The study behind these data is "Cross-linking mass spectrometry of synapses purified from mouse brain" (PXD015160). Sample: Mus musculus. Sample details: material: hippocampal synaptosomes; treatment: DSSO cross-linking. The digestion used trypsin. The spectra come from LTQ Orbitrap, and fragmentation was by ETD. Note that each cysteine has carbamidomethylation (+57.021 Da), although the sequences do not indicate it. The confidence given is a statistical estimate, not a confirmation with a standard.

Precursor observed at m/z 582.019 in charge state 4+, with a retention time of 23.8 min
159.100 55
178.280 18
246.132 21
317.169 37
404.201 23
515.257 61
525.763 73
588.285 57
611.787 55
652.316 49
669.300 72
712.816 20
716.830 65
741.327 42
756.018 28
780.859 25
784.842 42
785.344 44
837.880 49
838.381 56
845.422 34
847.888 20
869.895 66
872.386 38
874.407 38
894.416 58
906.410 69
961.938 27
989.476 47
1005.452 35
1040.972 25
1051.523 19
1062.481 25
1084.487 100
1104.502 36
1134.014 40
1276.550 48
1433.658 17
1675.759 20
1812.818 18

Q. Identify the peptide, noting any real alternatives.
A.
1. GQTPNHNQRDGDSGSLGSPSASR: 99%

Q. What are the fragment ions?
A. [(159.10, "z1"), (246.13, "z2"), (317.17, "z3"), (404.20, "z4"), (515.26, "c5"), (525.76, "c9^2"), (588.29, "z6"), (611.79, "c11^2"), (652.32, "c6"), (669.30, "c12^2"), (712.82, "c13^2"), (716.83, "z15^2"), (741.33, "c14^2"), (780.86, "z16^2"), (784.84, "c15^2"), (785.34, "c15^2 M+1"), (837.88, "z17^2"), (838.38, "z17^2 M+1"), (845.42, "z9"), (869.90, "c17^2"), (894.42, "c8"), (906.41, "z18^2"), (961.94, "c19^2"), (989.48, "z11"), (1005.45, "c20^2"), (1040.97, "c21^2"), (1062.48, "z21^2"), (1084.49, "c22^2"), (1104.50, "z12"), (1276.55, "z14"), (1433.66, "z15+H"), (1675.76, "z17+H"), (1812.82, "z18+H")]

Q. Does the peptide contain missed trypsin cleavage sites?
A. 1 missed, following R9.

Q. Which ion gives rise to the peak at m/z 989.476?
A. That's z11 at m/z 989.476, in other words the last 11 residues (SGSLGSPSASR), charge 1+.

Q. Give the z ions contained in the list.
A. z1, z2, z3, z4, z6, z9, z11, z12, z14, z15, z16, z17, z18 and z21.